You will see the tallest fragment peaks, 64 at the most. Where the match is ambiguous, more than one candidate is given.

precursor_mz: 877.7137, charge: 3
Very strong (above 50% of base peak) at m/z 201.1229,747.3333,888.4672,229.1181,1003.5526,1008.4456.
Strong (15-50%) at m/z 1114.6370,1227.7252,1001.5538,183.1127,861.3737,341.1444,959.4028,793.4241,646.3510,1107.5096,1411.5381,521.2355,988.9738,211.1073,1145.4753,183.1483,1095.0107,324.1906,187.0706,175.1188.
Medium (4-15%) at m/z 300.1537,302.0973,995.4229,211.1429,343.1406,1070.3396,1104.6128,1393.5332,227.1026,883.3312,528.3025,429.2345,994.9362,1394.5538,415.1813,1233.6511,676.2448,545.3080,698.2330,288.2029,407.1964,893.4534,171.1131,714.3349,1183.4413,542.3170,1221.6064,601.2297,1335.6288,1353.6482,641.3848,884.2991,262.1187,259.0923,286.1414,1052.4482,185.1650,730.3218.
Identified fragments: 171.1131 (internal LG), 187.0706 (internal GE), 201.1229 (a2), 211.1073 (b2-H2O), 227.1026 (internal PE), 229.1181 (b2), 262.1187 (internal FN), 300.1537 (internal LGE), 302.0973 (internal GED), 324.1906 (b3-H2O), 341.1444 (internal NPE), 343.1406 (internal PMN), 407.1964 (y3), 415.1813 (internal LGED), 521.2355 (y4), 601.2297 (internal PENME), 714.3349 (b7), 730.3218 (y6-NH3), 747.3333 (y6), 861.3737 (y7), 959.4028 (y16 2+), 994.9362 (y17 2+), 1008.4456 (y8), 1052.4482 (y18 2+), 1107.5096 (y9), 1145.4753 (y20 2+), 1393.5332 (b13-H2O), 1411.5381 (b13)
ID: EVLGEDAPMNSMDLVFNPENMEK plus a sodium ion in place of a proton (+21.982 Da), site not determined
Certainty: 90%
Source protein: Putrescine-binding periplasmic protein (potF, Q5LMU3); Measured neutral mass: 2630.119 Da

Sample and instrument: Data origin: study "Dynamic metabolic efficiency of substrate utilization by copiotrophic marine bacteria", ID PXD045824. The study covers Alteromonas macleodii and Ruegeria pomeroyi DSS-3. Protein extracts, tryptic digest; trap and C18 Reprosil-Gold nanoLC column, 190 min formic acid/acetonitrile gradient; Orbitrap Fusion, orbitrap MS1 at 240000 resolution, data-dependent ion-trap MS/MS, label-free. Recorded for this sample: strain: DSS-3; material: cells; medium: acetate. Cleavage enzyme: trypsin. Source instrument: Orbitrap Fusion.